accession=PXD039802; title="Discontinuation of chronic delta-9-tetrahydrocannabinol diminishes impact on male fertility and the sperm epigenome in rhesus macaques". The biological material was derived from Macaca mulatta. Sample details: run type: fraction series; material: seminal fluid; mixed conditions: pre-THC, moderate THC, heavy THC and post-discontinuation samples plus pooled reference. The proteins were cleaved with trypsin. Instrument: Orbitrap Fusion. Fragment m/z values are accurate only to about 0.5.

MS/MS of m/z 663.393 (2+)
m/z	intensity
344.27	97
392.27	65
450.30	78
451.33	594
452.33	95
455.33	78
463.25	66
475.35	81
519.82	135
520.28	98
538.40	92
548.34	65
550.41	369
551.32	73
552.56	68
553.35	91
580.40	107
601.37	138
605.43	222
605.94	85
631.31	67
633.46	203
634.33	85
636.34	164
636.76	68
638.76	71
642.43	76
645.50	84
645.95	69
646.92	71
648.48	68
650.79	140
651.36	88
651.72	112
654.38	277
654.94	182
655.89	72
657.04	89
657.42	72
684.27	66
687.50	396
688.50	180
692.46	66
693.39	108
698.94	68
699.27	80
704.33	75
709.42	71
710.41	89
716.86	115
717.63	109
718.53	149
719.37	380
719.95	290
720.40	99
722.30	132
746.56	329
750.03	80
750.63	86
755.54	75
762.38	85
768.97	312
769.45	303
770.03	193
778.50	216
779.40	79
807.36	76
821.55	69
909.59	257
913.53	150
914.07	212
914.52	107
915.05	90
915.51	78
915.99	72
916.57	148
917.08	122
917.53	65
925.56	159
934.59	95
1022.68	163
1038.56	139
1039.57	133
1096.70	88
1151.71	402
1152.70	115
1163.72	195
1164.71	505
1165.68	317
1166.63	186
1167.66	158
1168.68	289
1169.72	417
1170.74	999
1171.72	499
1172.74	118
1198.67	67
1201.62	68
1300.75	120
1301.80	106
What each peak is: b1 = 392.27, y4 = 580.40, a3 = 605.43, b3 = 633.46, b3 M+1 = 634.33, precursor-H2O^2 = 654.38, y5 = 693.39, b4 = 746.56, y6 = 821.55, b5 = 909.59, y7-H2O = 916.57, y7 = 934.59, b6 = 1022.68, b7 = 1151.71, b7 M+1 = 1152.70
Best hit: [+304.2071]-SLQLYLER (confidence 90%)
Chemical formula: C54[13C]7H101N13[15N]2O17
Cleavages seen: 7 of 7
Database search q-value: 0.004
Neutral mass: 1324.771 Da
Order taken from the database: none